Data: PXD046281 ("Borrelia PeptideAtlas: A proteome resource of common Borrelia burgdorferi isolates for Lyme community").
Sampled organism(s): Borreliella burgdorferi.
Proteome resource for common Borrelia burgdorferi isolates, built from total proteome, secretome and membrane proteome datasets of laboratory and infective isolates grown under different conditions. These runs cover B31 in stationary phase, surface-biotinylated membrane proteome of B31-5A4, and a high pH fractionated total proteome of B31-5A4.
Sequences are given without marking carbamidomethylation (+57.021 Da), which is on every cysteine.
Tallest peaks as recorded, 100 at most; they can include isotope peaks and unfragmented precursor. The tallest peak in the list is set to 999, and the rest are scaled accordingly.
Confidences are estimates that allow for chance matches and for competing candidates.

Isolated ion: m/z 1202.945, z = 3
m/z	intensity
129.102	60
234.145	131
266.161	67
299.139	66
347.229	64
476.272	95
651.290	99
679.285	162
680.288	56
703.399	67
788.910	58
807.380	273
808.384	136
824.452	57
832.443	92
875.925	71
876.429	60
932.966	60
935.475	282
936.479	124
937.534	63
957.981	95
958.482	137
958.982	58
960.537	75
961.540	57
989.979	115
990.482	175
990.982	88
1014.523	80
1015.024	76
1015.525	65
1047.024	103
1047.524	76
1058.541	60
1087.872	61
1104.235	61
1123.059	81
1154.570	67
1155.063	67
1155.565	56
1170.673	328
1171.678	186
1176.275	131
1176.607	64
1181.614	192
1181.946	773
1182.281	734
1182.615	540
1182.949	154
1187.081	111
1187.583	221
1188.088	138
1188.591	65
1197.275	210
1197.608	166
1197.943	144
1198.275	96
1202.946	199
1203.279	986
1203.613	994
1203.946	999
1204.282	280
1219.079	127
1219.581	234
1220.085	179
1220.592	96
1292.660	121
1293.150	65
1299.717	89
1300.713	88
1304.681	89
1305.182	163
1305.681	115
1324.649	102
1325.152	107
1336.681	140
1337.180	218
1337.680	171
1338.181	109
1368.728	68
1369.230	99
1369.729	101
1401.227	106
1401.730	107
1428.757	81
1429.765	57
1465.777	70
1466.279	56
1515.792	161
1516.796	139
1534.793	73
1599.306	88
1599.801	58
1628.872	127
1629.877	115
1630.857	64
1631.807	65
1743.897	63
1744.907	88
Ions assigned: 234.145 [y2], 347.229 [y3], 476.272 [y4], 703.399 [y6], 832.443 [y7], 960.537 [y8], 1170.673 [y10], 1299.717 [y11], 1428.757 [y12], 1515.792 [y13], 1628.872 [y14], 1743.897 [y15], 1336.681 [y23^2], 679.285 [b5], 807.380 [b6], 935.475 [b7], 875.925 [b14^2], 989.979 [b16^2], 1219.079 [b20^2], 129.102 [y1-H2O], 1304.681 [y23-CH4SO^2], 1014.523 [b8-H2O], 299.139 [a2], 651.290 [a5], 1181.614 [parent-CH4SO^3], 1197.275 [parent-NH3^3], 1202.946 [parent^3], 266.161 [HK internal], 680.288 [b5 M+1], 808.384 [b6 M+1], 876.429 [b14^2 M+1], 936.479 [b7 M+1], 961.540 [y8 M+1], 990.482 [b16^2 M+1], 990.982 [b16^2 M+2], 1015.525 [b8-H2O M+1], 1171.678 [y10 M+1], 1181.946 [parent-CH4SO^3 M+1], 1182.281 [parent-CH4SO^3 M+2], 1182.615 [parent-CH4SO^3 M+3], 1197.608 [parent-NH3^3 M+1], 1197.943 [parent-NH3^3 M+2], 1198.275 [parent-NH3^3 M+3], 1219.581 [b20^2 M+1], 1220.085 [b20^2 M+2], 1220.592 [b20^2 M+3], 1300.713 [y11 M+1], 1305.182 [y23-CH4SO^2 M+1], 1305.681 [y23-CH4SO^2 M+2], 1337.180 [y23^2 M+1], 1337.680 [y23^2 M+2], 1338.181 [y23^2 M+3], 1429.765 [y12 M+1], 1516.796 [y13 M+1], 1629.877 [y14 M+1], 1630.857 [y14 M+2], 1744.907 [y15 M+1]
Sequence: YYSQHKKPLFSSHM[+15.9949]LDLSEEPIKENIEISK (99%)
Modified residues: oxidation on M14
Calculated monoisotopic mass: 3605.8076 Da
Measured neutral mass: 3605.813 Da
Order not shown by the fragments: Y1-H5, P8-M14, P21-I22, N25-I26, S29-K30